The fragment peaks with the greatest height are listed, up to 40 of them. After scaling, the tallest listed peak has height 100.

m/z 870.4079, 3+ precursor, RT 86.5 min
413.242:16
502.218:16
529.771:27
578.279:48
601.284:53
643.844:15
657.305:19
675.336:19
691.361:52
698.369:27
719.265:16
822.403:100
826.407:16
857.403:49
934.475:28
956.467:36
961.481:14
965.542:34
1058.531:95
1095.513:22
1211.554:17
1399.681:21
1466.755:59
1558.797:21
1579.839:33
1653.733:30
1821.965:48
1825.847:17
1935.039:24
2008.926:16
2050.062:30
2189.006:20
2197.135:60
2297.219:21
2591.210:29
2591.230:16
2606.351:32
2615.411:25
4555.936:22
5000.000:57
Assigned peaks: 1653.733 is y(15), 2008.926 is y(19), 502.218 is b(5), 601.284 is b(6) +V, 857.403 is b(9) +ANA, 956.467 is b(10) +V
Putative IDs:
1) AEVSDVANAVLDNADC(cam)IM(ox)LSGETAK [uncertain, 60%]
2) none of these [uncertain, 40%]

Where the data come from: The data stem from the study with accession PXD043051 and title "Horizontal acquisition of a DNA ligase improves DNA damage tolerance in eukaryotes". Sample origin: Adineta vaga. Conditions of this sample: material: whole animal soluble protein extract. The proteins underwent trypsin digestion. Recorded on timsTOF Pro.